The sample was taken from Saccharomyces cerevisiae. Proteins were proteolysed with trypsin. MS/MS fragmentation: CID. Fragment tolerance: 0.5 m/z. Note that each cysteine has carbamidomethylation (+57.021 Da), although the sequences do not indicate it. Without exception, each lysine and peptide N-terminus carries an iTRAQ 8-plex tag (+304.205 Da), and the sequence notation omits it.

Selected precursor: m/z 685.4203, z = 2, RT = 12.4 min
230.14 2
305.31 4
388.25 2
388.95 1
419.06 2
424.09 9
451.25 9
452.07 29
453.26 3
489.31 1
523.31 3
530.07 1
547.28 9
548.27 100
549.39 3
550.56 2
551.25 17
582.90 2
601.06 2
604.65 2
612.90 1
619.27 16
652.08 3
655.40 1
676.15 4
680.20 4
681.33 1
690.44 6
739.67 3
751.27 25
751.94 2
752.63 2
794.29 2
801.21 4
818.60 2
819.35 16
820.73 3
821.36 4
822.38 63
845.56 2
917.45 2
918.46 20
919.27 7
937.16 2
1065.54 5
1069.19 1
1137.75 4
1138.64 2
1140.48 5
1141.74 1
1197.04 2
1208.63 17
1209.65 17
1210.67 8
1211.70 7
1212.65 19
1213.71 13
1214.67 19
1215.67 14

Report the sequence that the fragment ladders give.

The precursor, m/z 685.4203 with charge state 2+, has neutral mass 1368.826 Da.

Series: y; read from: C-terminus; start: water plus a proton (19.018):
y1 451.25: +432.23 = K(+304.21)
y2 548.27: +97.02 = P
y3 619.27: +71.00 = A
y4 690.44: +71.17 = A
y5 819.35: +128.91 = E
y6 918.46: +99.11 = V
From the final y ion to the whole peptide (MH+): 451.37 = F with the terminal +304.21

Take a proton (1.007) as the start and read the b series from the N-terminus:
b1 452.07: +451.06 = F with the terminal +304.21
b2 551.25: +99.18 = V
b3 680.20: +128.95 = E
b4 751.27: +71.07 = A
b5 822.38: +71.11 = A
From the end of the b ladder to the whole peptide (MH+, less water): 529.44 = tentatively K(+304.21) + P, order unknown

The sequence assigned to this spectrum is FVEAAPK, and its computed mass is 1368.823 Da.

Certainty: confident
Interpreted peaks: y2 (548.27) | b5 (822.38) | b1 (452.07) | b4 (751.27) | y6 (918.46) | b2 (551.25) | y3 (619.27) | y5 (819.35) | a1 (424.09) | y1 (451.25) | y4 (690.44) | b3 (680.20) | y2 iso1 (549.39) | a2 (523.31) | b1 iso1 (453.26) | a5 (794.29) | b3 iso1 (681.33)